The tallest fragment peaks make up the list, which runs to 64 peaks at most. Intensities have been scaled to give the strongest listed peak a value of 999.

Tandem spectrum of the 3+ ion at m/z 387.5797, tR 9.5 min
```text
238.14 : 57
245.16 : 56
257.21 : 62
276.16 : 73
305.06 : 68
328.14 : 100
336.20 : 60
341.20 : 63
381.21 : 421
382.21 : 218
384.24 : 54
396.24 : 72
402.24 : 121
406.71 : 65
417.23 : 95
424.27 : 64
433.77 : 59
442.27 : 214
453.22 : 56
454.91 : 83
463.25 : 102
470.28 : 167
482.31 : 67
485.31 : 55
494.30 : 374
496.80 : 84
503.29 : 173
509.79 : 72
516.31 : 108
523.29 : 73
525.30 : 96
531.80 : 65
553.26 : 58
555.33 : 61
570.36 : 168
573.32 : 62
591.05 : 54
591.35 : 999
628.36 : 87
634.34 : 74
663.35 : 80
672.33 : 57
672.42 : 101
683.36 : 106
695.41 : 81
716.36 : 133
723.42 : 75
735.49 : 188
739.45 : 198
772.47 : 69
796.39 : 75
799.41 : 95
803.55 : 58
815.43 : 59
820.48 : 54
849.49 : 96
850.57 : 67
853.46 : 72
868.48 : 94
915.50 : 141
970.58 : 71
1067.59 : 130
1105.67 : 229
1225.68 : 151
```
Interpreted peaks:
m/z 591.35: y(5)
m/z 381.21: y(3)
m/z 494.30: y(4)
m/z 442.27: b(4)
m/z 570.36: b(5)
m/z 772.47: y(7)-H2O
m/z 424.27: b(4)-H2O
Likeliest peptide: KKNAKPLSFK, probability 90%
Molecular formula: C54H93N15O13
Bonds covered: 4 of 9
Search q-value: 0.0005
Measured neutral mass: 1159.717 Da

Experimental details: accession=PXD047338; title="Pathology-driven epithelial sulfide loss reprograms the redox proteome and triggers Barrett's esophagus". Sample organism: Homo sapiens. Sample details: material: esophageal biopsy. Peptides were generated by digestion with trypsin. Acquisition was done on timsTOF Pro 2.